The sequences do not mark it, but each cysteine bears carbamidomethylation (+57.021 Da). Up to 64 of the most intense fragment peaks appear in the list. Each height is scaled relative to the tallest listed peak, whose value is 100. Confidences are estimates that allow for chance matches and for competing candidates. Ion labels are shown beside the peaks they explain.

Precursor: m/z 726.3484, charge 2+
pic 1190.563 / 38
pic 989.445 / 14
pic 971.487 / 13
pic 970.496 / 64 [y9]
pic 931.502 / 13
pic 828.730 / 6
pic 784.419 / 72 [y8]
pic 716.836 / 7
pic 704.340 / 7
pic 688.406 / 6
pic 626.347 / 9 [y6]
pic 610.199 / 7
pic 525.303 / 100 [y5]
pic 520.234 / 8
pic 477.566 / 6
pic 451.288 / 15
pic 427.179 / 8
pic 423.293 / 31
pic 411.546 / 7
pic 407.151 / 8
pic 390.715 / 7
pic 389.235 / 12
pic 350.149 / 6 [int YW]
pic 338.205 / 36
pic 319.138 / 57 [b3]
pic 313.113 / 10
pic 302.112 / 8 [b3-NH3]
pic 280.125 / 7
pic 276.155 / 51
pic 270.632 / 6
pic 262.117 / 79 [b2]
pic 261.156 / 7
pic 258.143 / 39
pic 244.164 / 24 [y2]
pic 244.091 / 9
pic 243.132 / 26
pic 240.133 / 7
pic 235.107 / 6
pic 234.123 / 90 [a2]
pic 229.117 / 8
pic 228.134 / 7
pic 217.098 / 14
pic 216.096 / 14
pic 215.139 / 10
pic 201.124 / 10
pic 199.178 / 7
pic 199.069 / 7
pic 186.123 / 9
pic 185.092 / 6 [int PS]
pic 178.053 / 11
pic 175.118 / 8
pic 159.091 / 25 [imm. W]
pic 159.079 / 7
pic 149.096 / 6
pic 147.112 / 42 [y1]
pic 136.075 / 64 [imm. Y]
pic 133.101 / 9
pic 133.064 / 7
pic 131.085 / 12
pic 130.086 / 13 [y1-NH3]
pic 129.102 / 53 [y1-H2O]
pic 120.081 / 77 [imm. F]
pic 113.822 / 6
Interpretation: NFGYWGTTPPSPK, probability 99%
Modified residues: none
Calculated mass: 1450.6881 Da
Mass error: -4.0 ppm
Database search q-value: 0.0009
Protein match: Alpha amylase domain-containing protein (gtr2, Q75JH8)
Residues: 1529-1541
Protein's organism: Dictyostelium discoideum
Observed mass: 1450.682 Da
Order taken from the database: N1-F2, G6-T7, P9-S11

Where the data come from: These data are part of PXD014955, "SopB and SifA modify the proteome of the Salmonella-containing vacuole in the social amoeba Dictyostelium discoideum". The study's record names Dictyostelium discoideum and Salmonella enterica subsp. enterica serovar Typhimurium str. 14028S. Conditions of this sample: fraction: gel slice 2. Digested with trypsin. Spectra were recorded on Q Exactive using HCD fragmentation.